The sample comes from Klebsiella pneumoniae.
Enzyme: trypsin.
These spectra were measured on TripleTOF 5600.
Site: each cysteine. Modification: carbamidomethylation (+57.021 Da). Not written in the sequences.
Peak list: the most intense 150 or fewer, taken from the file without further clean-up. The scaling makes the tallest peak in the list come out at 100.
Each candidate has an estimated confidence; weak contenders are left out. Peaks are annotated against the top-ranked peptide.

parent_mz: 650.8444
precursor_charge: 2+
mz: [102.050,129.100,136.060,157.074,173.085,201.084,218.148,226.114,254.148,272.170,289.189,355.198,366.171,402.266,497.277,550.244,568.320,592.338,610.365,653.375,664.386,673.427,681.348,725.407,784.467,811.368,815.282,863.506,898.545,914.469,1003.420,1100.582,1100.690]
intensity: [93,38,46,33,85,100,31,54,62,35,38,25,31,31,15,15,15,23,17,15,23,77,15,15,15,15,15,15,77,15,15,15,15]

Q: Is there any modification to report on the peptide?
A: No, nothing to report.

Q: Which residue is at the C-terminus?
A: Lysine (K)

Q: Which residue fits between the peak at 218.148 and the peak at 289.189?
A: For a gap of 71.041, the match is alanine (A), with residue mass 71.037.

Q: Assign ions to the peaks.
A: 129.10 is y1-H2O, 201.08 is b2, 218.15 is y2, 289.19 is y3, 402.27 is y4, 673.43 is y7, 784.47 is y8-NH3, 898.55 is y9, 1100.58 is y11

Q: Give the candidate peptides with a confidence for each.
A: AESDPQGTILAAK
Confidence: almost certain, 99%

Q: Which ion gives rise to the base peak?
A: The peak at m/z 201.084 belongs to b2, i.e. the first 2 residues (AE), charge 1+.